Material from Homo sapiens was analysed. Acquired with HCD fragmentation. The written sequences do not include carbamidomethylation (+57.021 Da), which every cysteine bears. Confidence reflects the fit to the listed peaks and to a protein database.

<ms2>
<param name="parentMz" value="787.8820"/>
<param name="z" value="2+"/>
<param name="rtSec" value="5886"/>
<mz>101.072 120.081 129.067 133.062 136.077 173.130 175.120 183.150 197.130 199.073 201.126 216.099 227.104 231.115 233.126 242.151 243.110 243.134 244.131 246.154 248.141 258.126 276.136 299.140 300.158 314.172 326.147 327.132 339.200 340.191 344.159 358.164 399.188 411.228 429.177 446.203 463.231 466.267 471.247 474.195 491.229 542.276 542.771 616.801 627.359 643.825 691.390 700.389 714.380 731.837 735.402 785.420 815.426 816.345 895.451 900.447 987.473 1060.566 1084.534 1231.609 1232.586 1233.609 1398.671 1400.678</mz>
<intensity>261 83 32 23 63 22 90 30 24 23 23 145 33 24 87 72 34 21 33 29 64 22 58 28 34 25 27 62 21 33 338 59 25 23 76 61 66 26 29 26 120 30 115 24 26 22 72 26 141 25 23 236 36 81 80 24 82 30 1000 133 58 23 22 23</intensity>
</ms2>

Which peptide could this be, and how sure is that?
TNQFPSDAPLEEAR (99%)

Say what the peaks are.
[(101.07, "imm(Q)"), (120.08, "imm(F)"), (175.12, "y1"), (199.07, "b2-NH3"), (216.10, "b2"), (243.11, "internal NQ"), (243.13, "internal LE"), (246.15, "y2"), (248.14, "internal QF-CO"), (276.14, "internal QF"), (326.15, "b3-H2O"), (327.13, "b3-NH3"), (340.19, "internal PLE"), (344.16, "b3"), (411.23, "internal APLE"), (463.23, "a4"), (474.20, "b4-NH3"), (491.23, "b4"), (542.77, "y10++"), (714.38, "y6"), (785.42, "y7"), (900.45, "y8"), (987.47, "y9"), (1084.53, "y10"), (1231.61, "y11")]

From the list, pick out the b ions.
b2, b3 and b4.

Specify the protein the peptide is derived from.
UBX domain-containing protein 4 (UBXN4, Q92575), residues 333 to 346.